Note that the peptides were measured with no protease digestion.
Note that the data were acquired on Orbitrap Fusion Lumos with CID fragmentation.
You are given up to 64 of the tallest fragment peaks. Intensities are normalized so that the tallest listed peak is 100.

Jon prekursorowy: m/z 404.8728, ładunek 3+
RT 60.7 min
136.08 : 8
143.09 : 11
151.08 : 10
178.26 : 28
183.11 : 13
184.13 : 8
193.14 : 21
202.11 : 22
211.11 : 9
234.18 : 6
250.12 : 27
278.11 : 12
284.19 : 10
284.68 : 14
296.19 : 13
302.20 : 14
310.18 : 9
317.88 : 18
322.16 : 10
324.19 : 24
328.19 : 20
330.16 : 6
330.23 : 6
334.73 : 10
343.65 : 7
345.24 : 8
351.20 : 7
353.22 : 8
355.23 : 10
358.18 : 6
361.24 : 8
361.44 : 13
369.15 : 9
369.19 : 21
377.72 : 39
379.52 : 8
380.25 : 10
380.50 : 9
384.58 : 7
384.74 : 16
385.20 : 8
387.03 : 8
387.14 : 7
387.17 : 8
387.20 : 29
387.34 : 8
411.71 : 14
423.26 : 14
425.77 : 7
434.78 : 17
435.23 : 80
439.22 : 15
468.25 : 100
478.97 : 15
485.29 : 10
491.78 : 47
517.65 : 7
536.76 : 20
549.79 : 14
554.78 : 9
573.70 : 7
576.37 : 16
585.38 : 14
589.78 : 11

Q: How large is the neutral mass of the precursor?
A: By the relation M = (m/z − 1.00728) × 3, M is 1211.597 Da.

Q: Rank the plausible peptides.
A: NYLHDFLKY
Conf.: near certain
Also possible: none close

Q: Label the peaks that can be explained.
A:
468.25: y7^2
250.12: a2
411.71: y6^2
549.79: y8^2
423.26: y3
278.11: b2
310.18: y2
387.17: b6-NH3^2
136.08: Imm-Y